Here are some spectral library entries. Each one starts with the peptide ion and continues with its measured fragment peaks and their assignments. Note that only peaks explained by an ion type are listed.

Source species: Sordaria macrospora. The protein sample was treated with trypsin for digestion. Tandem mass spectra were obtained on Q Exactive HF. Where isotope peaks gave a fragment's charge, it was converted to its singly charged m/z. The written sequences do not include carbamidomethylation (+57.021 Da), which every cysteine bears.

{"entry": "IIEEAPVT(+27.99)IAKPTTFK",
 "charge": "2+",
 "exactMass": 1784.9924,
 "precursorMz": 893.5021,
 "mz": [129.103, 199.181, 201.087, 227.176, 241.082, 243.134, 259.093, 312.120, 326.171, 330.130, 356.218, 372.177, 397.210, 439.256, 443.214, 485.262, 510.293, 528.304, 556.301, 575.320, 593.330, 638.387, 721.425, 792.464, 905.544, 1016.577, 1034.590, 1230.710, 1301.748, 1430.790, 1541.818, 1559.835],
 "abundance": [36, 264, 36, 180, 40, 74, 117, 70, 54, 184, 107, 77, 33, 44, 188, 115, 61, 43, 62, 36, 263, 60, 85, 93, 33, 100, 41, 999, 209, 88, 47, 104],
 "assignment": ["y1-H2O", "a2", "int EA", "b2", "int EE-H2O", "int IE", "int EE", "int EEA-H2O", "int PVT(+27.99)", "int EEA", "b3", "int IEE", "int EAPV", "int PVT(+27.99)I", "int IEEA", "b4", "int PVT(+27.99)IA", "a5", "b5", "y5-H2O", "y5", "int PVT(+27.99)IAK", "y6", "y7", "y8", "y9-H2O", "y9", "y11", "y12", "y13", "y14-H2O", "y14"]}
Probability correct: 0.90